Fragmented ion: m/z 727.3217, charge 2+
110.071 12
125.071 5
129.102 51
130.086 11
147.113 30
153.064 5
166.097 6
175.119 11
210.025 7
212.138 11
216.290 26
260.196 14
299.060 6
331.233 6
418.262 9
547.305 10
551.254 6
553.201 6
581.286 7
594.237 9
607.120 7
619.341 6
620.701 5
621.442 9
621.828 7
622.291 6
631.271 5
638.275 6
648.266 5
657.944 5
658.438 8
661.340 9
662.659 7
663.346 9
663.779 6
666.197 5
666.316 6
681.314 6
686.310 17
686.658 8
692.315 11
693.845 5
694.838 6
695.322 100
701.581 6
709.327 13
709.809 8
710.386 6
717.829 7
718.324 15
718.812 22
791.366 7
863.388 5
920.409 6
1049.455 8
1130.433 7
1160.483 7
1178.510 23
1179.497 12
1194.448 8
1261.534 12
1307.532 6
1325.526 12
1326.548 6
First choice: KM[Oxidation]EEEEDESALK
Posterior probability: 99%
Molecular formula: C58H96N14O27S; Bonds covered: 10 of 11; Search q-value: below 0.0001; From protein: DNA replication licensing factor MCM6 (Mcm6, P97311); Organism: Mus musculus
Marked peaks: 695.322 = precursor-CH4SO++; 129.102 = y1-H2O; 147.113 = y1; 1178.510 = y10; 718.812 = precursor-NH3++; 718.324 = precursor-H2O++; 260.196 = y2; 1325.526 = y11; 1261.534 = y11-CH4SO; 130.086 = y1-NH3; 212.138 = b2-CH4SO; 547.305 = y5; 418.262 = y4; 1049.455 = y9; 1194.448 = b10; 1160.483 = y10-H2O; 791.366 = y7; 1307.532 = b11; 553.201 = b9-H2O++; 331.233 = y3; 920.409 = y8

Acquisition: The sample was taken from Mus musculus. Recorded for this sample: strain: C57BL/6; material: jejunum enterocytes. Digestion enzyme: trypsin. How were the ions fragmented? By HCD.